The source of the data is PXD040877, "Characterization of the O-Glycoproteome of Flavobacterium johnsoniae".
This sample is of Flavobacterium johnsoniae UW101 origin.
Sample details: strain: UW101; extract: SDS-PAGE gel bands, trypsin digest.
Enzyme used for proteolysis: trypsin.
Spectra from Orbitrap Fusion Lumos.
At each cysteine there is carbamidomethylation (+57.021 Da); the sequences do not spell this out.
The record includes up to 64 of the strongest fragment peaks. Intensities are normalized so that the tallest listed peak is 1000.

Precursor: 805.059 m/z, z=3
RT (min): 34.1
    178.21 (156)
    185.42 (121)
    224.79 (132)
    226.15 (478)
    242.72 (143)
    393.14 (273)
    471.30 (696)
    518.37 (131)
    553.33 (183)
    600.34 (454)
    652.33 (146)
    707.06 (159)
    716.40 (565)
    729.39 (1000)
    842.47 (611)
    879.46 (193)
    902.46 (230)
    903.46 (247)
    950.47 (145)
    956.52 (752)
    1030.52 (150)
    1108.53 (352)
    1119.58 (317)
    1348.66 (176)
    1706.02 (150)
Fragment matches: 226.15 int. PK; 393.14 int. YND; 471.30 y4; 553.33 int. PKVDL; 600.34 y5; 716.40 int. PKVDLY; 729.39 y6; 842.47 y7; 902.46 b8; 903.46 b8 M+1; 956.52 y8; 1119.58 y9; 1348.66 y11
Candidate: ADPKVDLYYNDYNIEEPAKR
Reliability: 0.90
Mods: none
Elemental formula: C108H161N27O36
Calculated monoisotopic mass: 2412.1598 Da
Matched intensity: 75%
Cleavages seen: 8 of 19
Source protein: Beta-xylanase (Fjoh_1996, A5FIE5)
Residues: 185-204
Taxon: Flavobacterium johnsoniae